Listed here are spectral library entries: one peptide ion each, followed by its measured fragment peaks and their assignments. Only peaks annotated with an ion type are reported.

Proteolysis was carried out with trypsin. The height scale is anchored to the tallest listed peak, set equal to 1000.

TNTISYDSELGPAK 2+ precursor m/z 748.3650
(216.100 413) [b2]
(226.118 87) [GPA internal]
(299.137 345) [b3-18]
(317.145 275) [b3]
(372.226 253) [y4]
(412.221 73) [b4-18]
(485.310 134) [y5]
(683.366 74) [y7-18]
(701.380 213) [y7]
(816.410 201) [y8]
(979.474 280) [y9]
(1048.491 93) [y10-18]
(1066.504 1000) [y10]
(1179.589 274) [y11]
(1280.633 174) [y12]
Chance of being right: 99%

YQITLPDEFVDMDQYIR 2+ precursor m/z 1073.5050
(120.081 116) [imm. F]
(275.103 49) [b2-17]
(292.132 469) [b2]
(405.216 80) [b3]
(488.252 141) [b4-18]
(506.262 96) [b4]
(579.326 118) [y4]
(825.392 147) [y6]
(940.422 101) [y7]
(1315.586 97) [y10]
(1527.682 1000) [y12]
(1640.767 90) [y13]
(1741.835 104) [y14]
Chance of being right: 90%

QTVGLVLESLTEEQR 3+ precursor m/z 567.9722
(102.055 233) [imm. E]
(175.119 139) [y1]
(201.124 58) [TV internal]
(215.139 59) [LT internal]
(243.135 94) [LE internal]
(270.181 89) [VGL internal]
(303.178 169) [y2]
(312.155 97) [b3-17]
(432.220 182) [y3]
(481.274 205) [b5-18]
(499.288 126) [b5]
(561.262 340) [y4]
(580.345 305) [b6-18]
(598.355 194) [b6]
(662.309 1000) [y5]
(693.433 120) [b7-18]
(775.394 246) [y6]
(844.418 112) [y7-18]
(862.424 510) [y7]
(909.501 73) [b9-18]
(973.458 172) [y8-18]
(991.466 240) [y8]
(1086.542 54) [y9-18]
(1104.559 60) [y9]
Chance of being right: 99%

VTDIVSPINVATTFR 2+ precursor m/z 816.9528
(120.081 77) [imm. F]
(201.121 192) [b2]
(298.138 190) [b3-18]
(316.151 322) [b3]
(330.167 95) [TDI internal]
(401.240 175) [a4]
(429.236 162) [b4]
(595.322 90) [y5]
(694.383 46) [y6]
(808.429 93) [y7]
(921.518 44) [y8]
(1018.568 710) [y9]
(1105.600 1000) [y10]
(1204.671 598) [y11]
Chance of being right: 99%